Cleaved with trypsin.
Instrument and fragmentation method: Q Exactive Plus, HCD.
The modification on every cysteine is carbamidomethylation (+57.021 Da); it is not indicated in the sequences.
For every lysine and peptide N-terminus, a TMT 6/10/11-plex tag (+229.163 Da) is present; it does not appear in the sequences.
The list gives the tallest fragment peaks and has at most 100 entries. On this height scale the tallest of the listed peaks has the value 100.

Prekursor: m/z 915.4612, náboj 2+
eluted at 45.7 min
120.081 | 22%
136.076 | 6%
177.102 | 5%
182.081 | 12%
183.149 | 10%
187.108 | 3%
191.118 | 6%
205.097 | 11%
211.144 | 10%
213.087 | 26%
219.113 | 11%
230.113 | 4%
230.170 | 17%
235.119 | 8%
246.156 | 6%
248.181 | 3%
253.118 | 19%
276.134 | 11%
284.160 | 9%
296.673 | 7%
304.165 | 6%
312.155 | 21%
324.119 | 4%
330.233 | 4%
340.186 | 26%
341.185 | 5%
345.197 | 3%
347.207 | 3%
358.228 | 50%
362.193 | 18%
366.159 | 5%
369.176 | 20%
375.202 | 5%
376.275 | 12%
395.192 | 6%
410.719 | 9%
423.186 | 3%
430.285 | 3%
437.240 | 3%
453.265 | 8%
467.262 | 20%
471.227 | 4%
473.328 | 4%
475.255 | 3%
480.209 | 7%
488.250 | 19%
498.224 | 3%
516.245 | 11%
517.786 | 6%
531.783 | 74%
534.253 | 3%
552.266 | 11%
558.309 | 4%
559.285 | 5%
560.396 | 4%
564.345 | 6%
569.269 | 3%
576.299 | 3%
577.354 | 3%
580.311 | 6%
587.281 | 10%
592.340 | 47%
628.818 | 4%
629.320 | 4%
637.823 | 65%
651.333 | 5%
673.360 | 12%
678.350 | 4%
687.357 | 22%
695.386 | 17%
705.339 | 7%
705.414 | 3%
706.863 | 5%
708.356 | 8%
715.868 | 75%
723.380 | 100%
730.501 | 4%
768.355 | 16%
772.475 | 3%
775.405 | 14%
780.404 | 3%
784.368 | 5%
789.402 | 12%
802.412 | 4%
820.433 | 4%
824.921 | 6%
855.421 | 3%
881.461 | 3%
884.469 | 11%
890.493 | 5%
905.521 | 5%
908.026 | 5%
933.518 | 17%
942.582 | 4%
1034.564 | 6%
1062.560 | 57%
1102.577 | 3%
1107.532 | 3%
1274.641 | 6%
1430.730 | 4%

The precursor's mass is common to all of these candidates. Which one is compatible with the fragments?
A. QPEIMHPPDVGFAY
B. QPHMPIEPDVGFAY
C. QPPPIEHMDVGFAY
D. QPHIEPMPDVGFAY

The peptide is QPHMPIEPDVGFAY (B).

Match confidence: 99%
Peak identities: b4+ 723.380, b11++ 715.868, b7++ 531.783, b9++ 637.823, b7+ 1062.560, b1+ 358.228, b3+ 592.340, internal-PD 213.087, internal-PIE 340.186, b10++ 687.357, F immonium 120.081, internal-PDV 312.155, internal-PDVG 369.176, y2+ 253.118, b6+ 933.518, a4+ 695.386, tag ion 230.170, y7+ 768.355, y1+ 182.081, b12++ 789.402, internal-GF 205.097, internal-PIEPD 552.266, internal-PDVGF 516.245, internal-FA 219.113, internal-GFA 276.134, internal-PI 211.144, internal-PI-CO 183.149, internal-PDVGFA 587.281, internal-PH 235.119, internal-PHMPIE 705.339, b9+ 1274.641, internal-FA-CO 191.118, b8++ 580.311, internal-VGF 304.165, b13++ 824.921, Y immonium 136.076, a3+ 564.345, a7+ 1034.564, internal-VGFA 375.202, internal-PIEPDV 651.333, internal-GF-CO 177.102, b11-H2O++ 706.863, a6+ 905.521, internal-PHM 366.159, a1+ 330.233, b11+ 1430.730, b10-H2O++ 678.350, b9-H2O++ isotope 629.320, b9-H2O++ 628.818, b5+ 820.433, internal-MPIE 471.227, y10+ 1107.532, internal-PIEP 437.240, b12-H2O++ 780.404, internal-PHMPI 576.299